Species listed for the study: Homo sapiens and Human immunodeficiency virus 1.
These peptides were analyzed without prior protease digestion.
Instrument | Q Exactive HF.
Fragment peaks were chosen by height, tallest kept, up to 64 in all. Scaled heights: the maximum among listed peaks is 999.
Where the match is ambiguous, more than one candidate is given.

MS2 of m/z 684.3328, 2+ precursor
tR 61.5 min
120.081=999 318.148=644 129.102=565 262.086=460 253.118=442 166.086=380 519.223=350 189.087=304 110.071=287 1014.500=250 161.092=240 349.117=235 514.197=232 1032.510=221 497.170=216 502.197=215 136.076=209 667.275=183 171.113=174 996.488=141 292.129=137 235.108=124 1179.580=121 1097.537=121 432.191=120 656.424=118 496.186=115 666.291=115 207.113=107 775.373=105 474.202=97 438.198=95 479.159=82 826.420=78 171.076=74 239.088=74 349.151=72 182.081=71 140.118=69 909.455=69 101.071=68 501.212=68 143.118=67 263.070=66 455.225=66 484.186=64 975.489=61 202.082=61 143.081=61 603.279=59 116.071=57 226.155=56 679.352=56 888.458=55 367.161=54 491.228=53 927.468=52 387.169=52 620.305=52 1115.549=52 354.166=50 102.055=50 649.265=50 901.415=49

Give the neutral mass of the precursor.
In daltons, 1366.651, from (m/z − 1.00728) × 2.

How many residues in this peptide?
Residue count: 14.

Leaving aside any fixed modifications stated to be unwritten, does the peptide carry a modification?
Modifications to report: none.

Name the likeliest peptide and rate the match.
TSFGSLGHGGLTSF (0.99)

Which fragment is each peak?
110.071 imm(H), 120.081 imm(F), 143.118 LG-CO internal, 161.092 a2, 166.086 y1, 171.076 b2-H2O, 171.113 LG internal, 189.087 b2, 235.108 y2-H2O, 253.118 y2, 292.129 SFG internal, 318.148 b3-H2O, 354.166 y3, 775.373 y8, 888.458 y9, 901.415 b10, 975.489 y10, 996.488 b11-H2O, 1014.500 b11, 1032.510 y11, 1097.537 b12-H2O, 1115.549 b12, 1179.580 y12

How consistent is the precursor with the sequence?
Taking 684.3331 as the calculated m/z, the error equals -0.5 ppm.